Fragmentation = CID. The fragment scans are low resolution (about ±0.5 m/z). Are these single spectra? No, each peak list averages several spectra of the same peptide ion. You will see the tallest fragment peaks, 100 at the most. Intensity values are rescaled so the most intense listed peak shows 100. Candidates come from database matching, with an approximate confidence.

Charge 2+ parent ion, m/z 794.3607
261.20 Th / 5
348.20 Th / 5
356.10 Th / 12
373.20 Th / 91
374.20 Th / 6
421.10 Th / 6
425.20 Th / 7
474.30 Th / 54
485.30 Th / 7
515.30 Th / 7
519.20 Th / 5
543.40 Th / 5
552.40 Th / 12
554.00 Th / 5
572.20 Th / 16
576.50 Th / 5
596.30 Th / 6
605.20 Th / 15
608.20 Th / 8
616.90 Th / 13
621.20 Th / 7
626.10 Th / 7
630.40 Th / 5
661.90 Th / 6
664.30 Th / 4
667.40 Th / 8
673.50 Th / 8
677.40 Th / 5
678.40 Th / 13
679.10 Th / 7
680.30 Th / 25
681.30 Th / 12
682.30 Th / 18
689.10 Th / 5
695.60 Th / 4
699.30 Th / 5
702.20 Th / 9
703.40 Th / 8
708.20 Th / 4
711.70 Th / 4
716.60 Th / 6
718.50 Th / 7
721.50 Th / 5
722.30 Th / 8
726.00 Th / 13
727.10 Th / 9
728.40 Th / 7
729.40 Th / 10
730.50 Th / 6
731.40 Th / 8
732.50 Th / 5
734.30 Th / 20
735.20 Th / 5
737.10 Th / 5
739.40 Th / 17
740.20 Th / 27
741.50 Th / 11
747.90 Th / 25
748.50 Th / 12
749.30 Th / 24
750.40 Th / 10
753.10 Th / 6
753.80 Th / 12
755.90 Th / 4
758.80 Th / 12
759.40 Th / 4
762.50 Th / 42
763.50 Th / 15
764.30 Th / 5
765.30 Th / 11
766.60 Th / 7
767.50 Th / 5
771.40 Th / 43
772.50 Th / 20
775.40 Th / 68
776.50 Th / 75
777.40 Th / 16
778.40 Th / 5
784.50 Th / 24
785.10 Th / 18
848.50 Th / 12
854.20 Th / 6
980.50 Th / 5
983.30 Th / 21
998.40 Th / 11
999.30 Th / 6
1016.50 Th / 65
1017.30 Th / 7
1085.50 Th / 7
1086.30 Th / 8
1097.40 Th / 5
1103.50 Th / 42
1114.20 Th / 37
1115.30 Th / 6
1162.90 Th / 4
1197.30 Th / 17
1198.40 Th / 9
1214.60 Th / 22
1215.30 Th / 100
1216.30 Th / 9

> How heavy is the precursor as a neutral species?
It is 1586.707 Da, since (m/z − 1.00728) × 2 gives that value.

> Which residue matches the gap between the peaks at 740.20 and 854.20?
A gap of 114.00 fits asparagine (N), residue mass 114.04.

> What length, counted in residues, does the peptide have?
14 residues long.

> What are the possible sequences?
- Q(pyro)LMESPANEMTPTR: 0.99

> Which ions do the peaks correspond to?
- 356.10: b3
- 373.20: y3
- 374.20: y3 isotope
- 474.30: y4
- 485.30: b4
- 552.40: y10²⁺
- 572.20: b5
- 605.20: y5
- 616.90: y11²⁺
- 682.30: y12²⁺
- 722.30: b7-H2O
- 734.30: y6
- 735.20: y6 isotope
- 740.20: b7
- 848.50: y7
- 854.20: b8
- 983.30: b9
- 998.40: y9-H2O
- 999.30: y9-H2O isotope
- 1016.50: y9
- 1085.50: y10-H2O
- 1097.40: b10-NH3
- 1103.50: y10
- 1114.20: b10
- 1115.30: b10 isotope
- 1214.60: y11-H2O
- 1215.30: b11
- 1216.30: b11 isotope

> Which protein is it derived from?
Cytosol aminopeptidase (Lap3, Q68FS4), residues 201 to 214.

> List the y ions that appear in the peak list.
y3, y4, y5, y6, y7, y9, y10, y11 and y12.

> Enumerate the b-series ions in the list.
b3, b4, b5, b7, b8, b9, b10 and b11.

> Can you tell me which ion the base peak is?
You are looking at b11 at m/z 1215.30, which corresponds to the first 11 residues (QLMESPANEMT), charge 1+.